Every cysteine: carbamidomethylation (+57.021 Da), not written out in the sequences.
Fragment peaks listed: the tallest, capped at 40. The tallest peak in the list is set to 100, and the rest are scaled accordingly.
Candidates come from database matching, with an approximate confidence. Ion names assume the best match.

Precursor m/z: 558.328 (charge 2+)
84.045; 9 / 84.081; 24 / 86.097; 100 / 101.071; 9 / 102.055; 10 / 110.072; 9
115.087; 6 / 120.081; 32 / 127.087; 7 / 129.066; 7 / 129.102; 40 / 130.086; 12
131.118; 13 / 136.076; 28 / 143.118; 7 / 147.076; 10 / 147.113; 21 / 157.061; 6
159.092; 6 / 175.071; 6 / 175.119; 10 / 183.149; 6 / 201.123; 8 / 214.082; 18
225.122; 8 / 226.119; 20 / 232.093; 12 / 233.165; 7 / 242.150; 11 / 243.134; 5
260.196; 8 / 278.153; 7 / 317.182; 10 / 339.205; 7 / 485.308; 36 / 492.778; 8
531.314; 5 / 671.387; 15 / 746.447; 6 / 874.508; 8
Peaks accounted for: imm(L/I) at 86.097, y1-H2O+ at 129.102, imm(K-NH3) at 84.081, y1+ at 147.113, y1-NH3+ at 130.086, b2+ at 242.150, imm(E) at 102.055, y5++ at 317.182, imm(E-H2O) at 84.045, imm(Q) at 101.071, b2-NH3+ at 225.122, y8-H2O++ at 492.778, y7+ at 874.508, y2+ at 278.153, y6+ at 746.447
Candidate peptides:
* IQQLELLMK: secure, 99%
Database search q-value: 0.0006
From protein: BHLH domain-containing protein (DPMN_004089, A0A9D4MQZ1)
Residues: 357-365
Order taken from the database: I1-Q2, E5-L7

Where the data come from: Material from Dreissena polymorpha was analysed. Proteolysis was carried out with trypsin. The instrument used was Q Exactive.